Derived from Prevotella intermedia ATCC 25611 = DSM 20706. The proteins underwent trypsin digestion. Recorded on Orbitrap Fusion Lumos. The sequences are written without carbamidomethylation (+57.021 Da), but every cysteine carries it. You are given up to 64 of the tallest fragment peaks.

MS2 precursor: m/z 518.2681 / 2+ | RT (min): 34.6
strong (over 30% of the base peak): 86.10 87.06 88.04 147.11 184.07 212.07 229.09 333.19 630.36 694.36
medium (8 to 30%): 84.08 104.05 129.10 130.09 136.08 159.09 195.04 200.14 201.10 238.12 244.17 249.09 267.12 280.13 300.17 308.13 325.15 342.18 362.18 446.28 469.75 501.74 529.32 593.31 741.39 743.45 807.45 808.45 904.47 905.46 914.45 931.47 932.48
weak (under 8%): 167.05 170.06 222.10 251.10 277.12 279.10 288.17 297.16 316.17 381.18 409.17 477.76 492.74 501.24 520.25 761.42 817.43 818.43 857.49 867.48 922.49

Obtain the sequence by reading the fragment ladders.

For the precursor at m/z 518.2681 in charge state 2+, the neutral mass is 1034.522 Da.

From a start of water plus a proton (19.018), the y ions read from the C-terminal end:
y1 147.11: +128.09 = K
y2 333.19: +186.08 = W
y3 446.28: +113.09 = L/I
y4 593.31: +147.03 = M(+15.99)
y5 694.36: +101.05 = T
y6 807.45: +113.09 = L/I
From the last y ion to the intact peptide (MH+): 228.08 = a gap, perhaps M + P, or N + N

From a start of one proton (1.007), the b ions read from the N-terminal end:
b2 229.09: +228.08 = a gap, perhaps M + P, or N + N
b3 342.18: +113.09 = L/I

From these steps alone: (228.08 Da)LTM(ox)LWK. Mass does not tell L from I, so L stands for either.

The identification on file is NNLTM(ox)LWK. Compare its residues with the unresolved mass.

228.08: NN, 228.086 by calculation
Whole peptide: calculated 1034.522 Da, measured 1034.522.

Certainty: very high
Annotated peaks: 84.08 [imm. K-NH3] | 86.10 [imm. L/I] | 87.06 [a1+] | 104.05 [imm. M] | 129.10 [y1-H2O+] | 130.09 [y1-NH3+] | 147.11 [y1+] | 159.09 [imm. W] | 201.10 [a2+] | 212.07 [b2-NH3+] | 229.09 [b2+] | 249.09 [internal TM(ox)] | 300.17 [internal LW] | 316.17 [y2-NH3+] | 325.15 [b3-NH3+] | 333.19 [y2+] | 342.18 [b3+] | 362.18 [internal LTM(ox)] | 446.28 [y3+] | 529.32 [y4-CH4SO+] | 593.31 [y4+] | 630.36 [y5-CH4SO+] | 694.36 [y5+] | 743.45 [y6-CH4SO+] | 807.45 [y6+] | 808.45 [y6+ M+1] | 857.49 [y7-CH4SO+] | 904.47 [y7-NH3+]